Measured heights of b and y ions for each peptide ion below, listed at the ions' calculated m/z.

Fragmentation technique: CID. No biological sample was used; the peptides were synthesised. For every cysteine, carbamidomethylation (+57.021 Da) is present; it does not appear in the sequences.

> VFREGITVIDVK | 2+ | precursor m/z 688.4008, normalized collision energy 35
{1130.620, 100.0} (b(10))
{246.181, 23.0} (y(2))
{1229.689, 18.4} (b(11))
{902.509, 16.8} (b(8))
{1015.594, 15.8} (b(9))
{565.814, 8.3} (b(10)++)
{803.441, 7.4} (b(7))
{702.393, 6.3} (b(6))
{474.292, 5.5} (y(4))
{674.408, 5.5} (y(6))
{361.208, 5.4} (y(3))
{844.514, 2.9} (y(8))
{973.556, 2.9} (y(9))
{247.144, 2.8} (b(2))
{403.245, 2.8} (b(3))
{451.758, 2.7} (b(8)++)
{573.361, 2.4} (y(5))
{532.288, 2.3} (b(4))
{638.867, 1.4} (y(11)++)
{508.300, 1.3} (b(9)++)
{589.309, 1.2} (b(5))
{402.224, 1.1} (b(7)++)
{615.348, 1.0} (b(11)++)
{787.492, 0.7} (y(7))
{1129.658, 0.7} (y(10))
{487.282, 0.4} (y(9)++)
{394.250, 0.2} (y(7)++)
{351.700, 0.2} (b(6)++)

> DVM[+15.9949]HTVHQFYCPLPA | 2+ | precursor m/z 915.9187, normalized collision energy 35
{822.869, 100.0} (b(13)++)
{808.871, 38.1} (y(13)++)
{717.800, 31.0} (b(11)++)
{871.395, 15.2} (b(14)++)
{1274.562, 14.0} (b(10))
{858.405, 13.0} (y(14)++)
{766.326, 12.9} (b(12)++)
{1434.593, 9.7} (b(11))
{836.372, 7.0} (b(7))
{1644.730, 6.9} (b(13))
{1111.499, 6.2} (b(9))
{557.275, 5.8} (y(5))
{964.431, 5.6} (b(8))
{397.245, 3.5} (y(4))
{1132.524, 3.5} (y(9))
{699.313, 3.4} (b(6))
{867.407, 3.3} (y(7))
{720.339, 2.3} (y(6))
{995.466, 2.2} (y(8))
{556.253, 1.4} (b(9)++)
{637.785, 1.4} (b(10)++)
{1231.593, 1.3} (y(10))
{600.245, 1.2} (b(5))
{735.353, 1.0} (y(12)++)
{1332.641, 1.0} (y(11))
{499.197, 0.9} (b(4))
{300.192, 0.6} (y(3))
{616.300, 0.6} (y(10)++)
{482.719, 0.6} (b(8)++)
{1531.646, 0.5} (b(12))
{1469.699, 0.5} (y(12))
{362.138, 0.4} (b(3))
{1616.735, 0.1} (y(13))
{1741.782, 0.1} (b(14))

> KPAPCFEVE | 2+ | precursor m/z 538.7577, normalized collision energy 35
{929.455, 100.0} (b(8))
{830.387, 68.1} (b(7))
{465.231, 63.9} (b(8)++)
{780.323, 27.6} (y(6))
{247.129, 20.4} (y(2))
{851.360, 18.2} (y(7))
{297.192, 16.2} (b(3))
{701.344, 13.8} (b(6))
{415.697, 12.3} (b(7)++)
{226.155, 9.7} (b(2))
{523.240, 5.8} (y(4))
{554.276, 5.8} (b(5))
{376.171, 3.8} (y(3))
{394.245, 2.9} (b(4))
{683.271, 2.4} (y(5))
{351.176, 0.6} (b(6)++)
{948.413, 0.5} (y(8))

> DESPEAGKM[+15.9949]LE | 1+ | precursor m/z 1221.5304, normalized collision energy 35
{890.429, 100.0} (y(8))
{977.461, 86.1} (y(9))
{1074.477, 68.6} (b(10))
{1106.503, 63.6} (y(10))
{664.333, 43.6} (y(6))
{961.393, 36.8} (b(9))
{593.296, 27.5} (y(5))
{814.358, 24.5} (b(8))
{629.241, 17.1} (b(6))
{686.263, 16.1} (b(7))
{536.275, 8.7} (y(4))
{793.376, 3.8} (y(7))
{558.204, 3.6} (b(5))
{408.180, 2.4} (y(3))
{429.162, 0.6} (b(4))

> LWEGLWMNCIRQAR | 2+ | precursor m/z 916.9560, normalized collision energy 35
{702.853, 100.0} (y(11)++)
{674.342, 14.8} (y(10)++)
{1658.793, 14.6} (b(13))
{767.374, 13.8} (y(12)++)
{486.235, 13.6} (b(4))
{300.171, 13.2} (b(2))
{785.398, 9.8} (b(6))
{860.414, 9.3} (y(13)++)
{374.215, 9.0} (y(3))
{803.430, 8.9} (y(6))
{599.319, 8.4} (b(5))
{643.400, 6.9} (y(5))
{1459.697, 6.7} (b(11))
{730.352, 5.7} (b(11)++)
{1048.514, 5.6} (y(8))
{617.800, 5.5} (y(9)++)
{1190.512, 5.3} (b(9))
{524.761, 4.6} (y(8)++)
{794.382, 4.1} (b(12)++)
{1234.593, 4.1} (y(9))
{429.213, 3.6} (b(3))
{459.240, 3.6} (y(7)++)
{1030.481, 3.6} (b(8))
{1587.756, 3.0} (b(12))
{1404.699, 2.5} (y(11))
{530.316, 2.4} (y(4))
{1533.741, 2.1} (y(12))
{1347.677, 1.2} (y(10))
{917.473, 0.4} (y(7))